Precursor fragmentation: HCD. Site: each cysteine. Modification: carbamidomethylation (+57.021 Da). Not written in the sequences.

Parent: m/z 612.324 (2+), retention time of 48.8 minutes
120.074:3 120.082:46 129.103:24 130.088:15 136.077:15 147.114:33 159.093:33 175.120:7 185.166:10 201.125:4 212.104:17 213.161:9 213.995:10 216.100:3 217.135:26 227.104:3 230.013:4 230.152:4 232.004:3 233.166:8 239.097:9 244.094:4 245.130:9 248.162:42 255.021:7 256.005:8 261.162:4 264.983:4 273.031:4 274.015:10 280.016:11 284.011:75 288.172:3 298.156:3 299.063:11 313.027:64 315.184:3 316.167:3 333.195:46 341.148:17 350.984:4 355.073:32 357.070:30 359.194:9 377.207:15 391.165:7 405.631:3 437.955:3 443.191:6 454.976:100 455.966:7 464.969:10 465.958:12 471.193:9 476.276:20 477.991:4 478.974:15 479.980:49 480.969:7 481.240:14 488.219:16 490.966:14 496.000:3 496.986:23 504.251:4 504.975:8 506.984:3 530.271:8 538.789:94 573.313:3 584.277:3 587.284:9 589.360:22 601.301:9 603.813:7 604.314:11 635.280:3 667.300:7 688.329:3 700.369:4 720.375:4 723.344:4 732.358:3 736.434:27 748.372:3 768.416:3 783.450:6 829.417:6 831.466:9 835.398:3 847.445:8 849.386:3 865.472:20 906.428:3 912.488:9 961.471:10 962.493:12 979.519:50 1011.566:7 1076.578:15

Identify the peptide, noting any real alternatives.
FPNEFIVETK
Chance of being right: 99%

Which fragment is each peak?
538.79  y9^2
979.52  y8
120.08  imm. F
248.16  y2
147.11  y1
736.43  y6
217.14  a2
129.10  y1-H2O
589.36  y5
476.28  y4
865.47  y7
341.15  internal PNE
488.22  b4
1076.58  y9
377.21  y3
130.09  y1-NH3
962.49  y8-NH3
471.19  b4-NH3
245.13  b2
601.30  internal PNEFI
359.19  y3-H2O
530.27  y9-NH3^2
847.45  b7
391.17  internal NEF
603.81  precursor-NH3^2
230.15  y2-H2O
700.37  internal PNEFIV
720.38  a6
504.25  internal NEFI
748.37  b6